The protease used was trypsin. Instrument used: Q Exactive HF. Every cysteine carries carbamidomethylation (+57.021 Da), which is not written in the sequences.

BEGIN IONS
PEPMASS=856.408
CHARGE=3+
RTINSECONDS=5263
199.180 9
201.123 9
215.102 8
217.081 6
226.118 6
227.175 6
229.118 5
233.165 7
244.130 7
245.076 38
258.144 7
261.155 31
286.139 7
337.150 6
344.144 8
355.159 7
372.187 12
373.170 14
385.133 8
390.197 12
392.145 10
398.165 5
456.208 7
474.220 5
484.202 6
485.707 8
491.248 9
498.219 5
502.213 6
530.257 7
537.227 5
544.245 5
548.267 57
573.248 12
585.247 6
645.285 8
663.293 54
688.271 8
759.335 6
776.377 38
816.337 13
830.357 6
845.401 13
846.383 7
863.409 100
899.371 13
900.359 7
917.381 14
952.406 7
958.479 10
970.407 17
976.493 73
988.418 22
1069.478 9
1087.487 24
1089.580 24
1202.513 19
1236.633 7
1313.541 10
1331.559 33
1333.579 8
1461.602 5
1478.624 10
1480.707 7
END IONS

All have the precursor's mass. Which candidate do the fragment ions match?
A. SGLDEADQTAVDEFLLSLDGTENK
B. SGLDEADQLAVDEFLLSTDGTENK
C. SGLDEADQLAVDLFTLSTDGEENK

SGLDEADQTAVDEFLLSLDGTENK, listed as A.

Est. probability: 99%
Ion assignments: int. LL-CO at 199.180; int. LS at 201.123; int. VD at 215.102; int. DE-CO at 217.081; int. LL at 227.175; int. LD at 229.118; y2-NH3 at 244.130; int. DE at 245.076; b3 at 258.144; y2 at 261.155; int. GLD at 286.139; int. VDE at 344.144; b4-H2O at 355.159; y3-H2O at 372.187; b4 at 373.170; y3 at 390.197; int. DEF at 392.145; y4-NH3 at 474.220; b5-H2O at 484.202; y4 at 491.248; b5 at 502.213; y5-H2O at 530.257; y5 at 548.267; b6 at 573.248; y6-H2O at 645.285; y6 at 663.293; b7 at 688.271; y7 at 776.377; b8 at 816.337; y8-H2O at 845.401; y8-NH3 at 846.383; y8 at 863.409; b9-H2O at 899.371; b9-NH3 at 900.359; b9 at 917.381; y9-H2O at 958.479; b10-H2O at 970.407; y9 at 976.493; b10 at 988.418; b11-H2O at 1069.478; b11 at 1087.487; y10 at 1089.580; b12 at 1202.513; y11 at 1236.633; b13-H2O at 1313.541; b13 at 1331.559; b14-NH3 at 1461.602; b14 at 1478.624; y13 at 1480.707